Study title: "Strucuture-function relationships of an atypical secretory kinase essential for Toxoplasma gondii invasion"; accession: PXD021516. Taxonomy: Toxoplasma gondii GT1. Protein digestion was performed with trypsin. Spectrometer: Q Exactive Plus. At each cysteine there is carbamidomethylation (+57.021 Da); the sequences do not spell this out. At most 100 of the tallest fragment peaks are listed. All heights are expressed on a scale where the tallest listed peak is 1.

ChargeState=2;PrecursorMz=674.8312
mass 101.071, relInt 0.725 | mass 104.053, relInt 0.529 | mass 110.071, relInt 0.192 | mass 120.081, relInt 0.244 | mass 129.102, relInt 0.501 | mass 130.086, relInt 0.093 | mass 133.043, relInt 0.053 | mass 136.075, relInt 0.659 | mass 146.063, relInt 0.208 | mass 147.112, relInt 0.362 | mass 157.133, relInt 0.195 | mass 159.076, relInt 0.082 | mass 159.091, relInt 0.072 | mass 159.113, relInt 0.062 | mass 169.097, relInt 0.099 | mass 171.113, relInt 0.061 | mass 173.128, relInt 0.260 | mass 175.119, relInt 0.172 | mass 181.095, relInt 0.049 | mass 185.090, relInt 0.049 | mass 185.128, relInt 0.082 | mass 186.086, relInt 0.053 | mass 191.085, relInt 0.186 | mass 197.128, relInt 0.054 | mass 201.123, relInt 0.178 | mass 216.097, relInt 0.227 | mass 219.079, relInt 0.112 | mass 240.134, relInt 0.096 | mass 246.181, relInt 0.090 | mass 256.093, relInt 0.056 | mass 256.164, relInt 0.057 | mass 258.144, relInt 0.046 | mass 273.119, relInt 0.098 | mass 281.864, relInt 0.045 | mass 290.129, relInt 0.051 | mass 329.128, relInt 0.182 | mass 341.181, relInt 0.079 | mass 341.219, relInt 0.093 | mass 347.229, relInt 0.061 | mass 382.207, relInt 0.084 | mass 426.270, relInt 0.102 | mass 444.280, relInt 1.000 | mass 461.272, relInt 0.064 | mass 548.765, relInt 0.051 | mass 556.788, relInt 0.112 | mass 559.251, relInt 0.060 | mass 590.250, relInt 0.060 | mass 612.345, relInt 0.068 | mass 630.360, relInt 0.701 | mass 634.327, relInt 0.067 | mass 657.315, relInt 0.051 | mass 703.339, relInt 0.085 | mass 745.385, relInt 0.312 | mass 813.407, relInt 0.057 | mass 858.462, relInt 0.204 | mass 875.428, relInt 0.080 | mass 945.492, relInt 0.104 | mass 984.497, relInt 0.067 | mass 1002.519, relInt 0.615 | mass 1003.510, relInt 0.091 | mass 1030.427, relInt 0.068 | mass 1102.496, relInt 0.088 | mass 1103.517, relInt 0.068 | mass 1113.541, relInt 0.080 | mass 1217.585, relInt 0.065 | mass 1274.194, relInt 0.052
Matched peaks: y1 at 147.112 | y2 at 246.181 | y3 at 347.229 | y4 at 444.280 | y5 at 630.360 | y6 at 745.385 | y7 at 858.462 | y8 at 945.492 | y9 at 1002.519 | b2 at 219.079 | y1-H2O at 129.102 | y1-NH3 at 130.086 | y4-H2O at 426.270 | y5-H2O at 612.345 | y10-NH3 at 1113.541 | y10-H2O++ at 556.788 | b3-H2O at 329.128 | a2 at 191.085 | int SL-CO at 173.128 | int QG at 186.086 | int SL at 201.123 | int SQ at 216.097 | int GSL-H2O at 240.134 | int GSL at 258.144 | int SQG at 273.119 | imm(Q) at 101.071 | imm(M) at 104.053 | imm(W) at 159.091
Interpretation: MSQGSLDWPTVK
Confidence: secure
Formula: C59H93N15O19S
Calculated mass: 1347.6493 Da
Precursor mass error: -1.1 ppm
Matched intensity: 65%
Bonds covered: 10 of 11
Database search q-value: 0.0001
Source protein: glycine--tRNA ligase (TGGT1_256990, S7UYX0)
Residues: 749-760
Observed mass: 1347.648 Da
Order not shown by the fragments: M1-S2